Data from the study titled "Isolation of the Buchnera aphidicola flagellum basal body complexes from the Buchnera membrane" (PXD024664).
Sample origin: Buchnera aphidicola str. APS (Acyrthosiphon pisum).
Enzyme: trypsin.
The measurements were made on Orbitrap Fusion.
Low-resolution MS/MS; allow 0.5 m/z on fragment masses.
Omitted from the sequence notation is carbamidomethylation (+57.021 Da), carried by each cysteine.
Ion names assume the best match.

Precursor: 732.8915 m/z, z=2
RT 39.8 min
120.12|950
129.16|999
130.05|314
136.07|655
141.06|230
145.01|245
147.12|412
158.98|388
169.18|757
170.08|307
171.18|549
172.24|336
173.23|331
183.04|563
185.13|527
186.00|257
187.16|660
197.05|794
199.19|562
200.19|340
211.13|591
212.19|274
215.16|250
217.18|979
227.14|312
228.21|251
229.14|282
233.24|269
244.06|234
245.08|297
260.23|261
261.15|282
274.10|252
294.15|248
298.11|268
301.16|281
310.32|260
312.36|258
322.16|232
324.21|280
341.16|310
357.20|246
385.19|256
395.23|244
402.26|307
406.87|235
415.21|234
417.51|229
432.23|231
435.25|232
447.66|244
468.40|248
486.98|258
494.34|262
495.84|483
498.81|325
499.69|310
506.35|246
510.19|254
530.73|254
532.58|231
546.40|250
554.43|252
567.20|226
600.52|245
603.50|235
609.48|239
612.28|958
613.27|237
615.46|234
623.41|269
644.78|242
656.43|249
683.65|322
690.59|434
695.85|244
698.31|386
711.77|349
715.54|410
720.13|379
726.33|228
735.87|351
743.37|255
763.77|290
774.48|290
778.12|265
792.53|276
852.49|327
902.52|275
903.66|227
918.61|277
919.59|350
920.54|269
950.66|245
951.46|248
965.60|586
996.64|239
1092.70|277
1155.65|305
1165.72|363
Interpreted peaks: y1 +K (147.12) | y2 +M[+15.9949] (294.15) | y5 +TFN (656.43) | y6 +S (743.37) | y10 (1155.65) | y12^2+ +PI (683.65) | b2 +VP (197.05) | b3 +I (310.32) | b5 +IA (494.34) | b6 +D (609.48) | y1-H2O (129.16) | y6-NH3 (726.33) | a2 (169.18) | a4 (395.23) | F immonium (120.12)
Interpretation: VPIIADISTFNM[+15.9949]K
Certainty: fairly confident, 90%
Competing matches: none close
Modified residues: oxidation on M12
Chemical formula: C66H109N15O20S
Intensity explained: 19%
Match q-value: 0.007
Order taken from the database: I4-A5, T9-N11